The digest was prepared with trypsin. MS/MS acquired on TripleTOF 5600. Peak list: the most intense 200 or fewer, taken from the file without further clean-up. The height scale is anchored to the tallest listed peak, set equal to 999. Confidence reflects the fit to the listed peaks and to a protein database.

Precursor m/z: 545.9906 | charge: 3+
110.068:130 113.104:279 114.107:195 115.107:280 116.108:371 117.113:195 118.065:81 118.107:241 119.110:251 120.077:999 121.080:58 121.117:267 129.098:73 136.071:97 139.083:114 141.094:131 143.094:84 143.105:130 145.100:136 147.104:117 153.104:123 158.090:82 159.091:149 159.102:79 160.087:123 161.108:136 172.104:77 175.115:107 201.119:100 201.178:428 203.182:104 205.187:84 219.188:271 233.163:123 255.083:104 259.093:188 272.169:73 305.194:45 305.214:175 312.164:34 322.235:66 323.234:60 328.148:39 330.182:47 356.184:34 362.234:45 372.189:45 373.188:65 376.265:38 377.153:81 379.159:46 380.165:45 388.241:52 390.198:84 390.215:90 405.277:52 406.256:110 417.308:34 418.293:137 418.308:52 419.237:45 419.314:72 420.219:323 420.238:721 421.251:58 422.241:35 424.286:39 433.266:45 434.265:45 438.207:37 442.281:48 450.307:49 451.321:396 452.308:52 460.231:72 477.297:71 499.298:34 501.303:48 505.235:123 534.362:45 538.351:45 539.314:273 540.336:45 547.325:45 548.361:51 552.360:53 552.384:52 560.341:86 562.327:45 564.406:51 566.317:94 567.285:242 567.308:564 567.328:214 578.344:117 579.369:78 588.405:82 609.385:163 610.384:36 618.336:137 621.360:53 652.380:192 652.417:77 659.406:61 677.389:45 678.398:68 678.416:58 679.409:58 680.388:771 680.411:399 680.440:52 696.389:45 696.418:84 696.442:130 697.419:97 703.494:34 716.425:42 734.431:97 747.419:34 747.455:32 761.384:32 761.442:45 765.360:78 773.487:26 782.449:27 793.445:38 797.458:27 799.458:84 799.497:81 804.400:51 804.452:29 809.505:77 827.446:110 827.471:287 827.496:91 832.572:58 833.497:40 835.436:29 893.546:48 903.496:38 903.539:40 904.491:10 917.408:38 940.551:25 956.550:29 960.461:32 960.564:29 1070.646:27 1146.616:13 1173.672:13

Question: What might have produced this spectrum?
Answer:
  (itraq8)-DFLFISGTK(itraq8) - near certain, 99%

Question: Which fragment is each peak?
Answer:
ion	m/z
y1	451.321
y2	552.360
y3	609.385
y3++	305.194
y4	696.418
y5	809.505
b1	420.238
b2	567.308
b3	680.388
b4	827.471
b5	940.551
y2-H2O	534.362
y4-H2O	678.416
a2	539.314
a4	799.458
intact tag	305.214
reporter	113.104
reporter	114.107
reporter	115.107
reporter	116.108
reporter	117.113
reporter	118.107
reporter	119.110
reporter	121.117
y3 13C	610.384
Looks chimeric with: (itraq8)-TATVGVWIDAGSR, charge 3, m/z 546.31; its peaks: b2 477.297, y5 505.235, b3 578.344, b5 734.431, y7 804.400, b6 833.497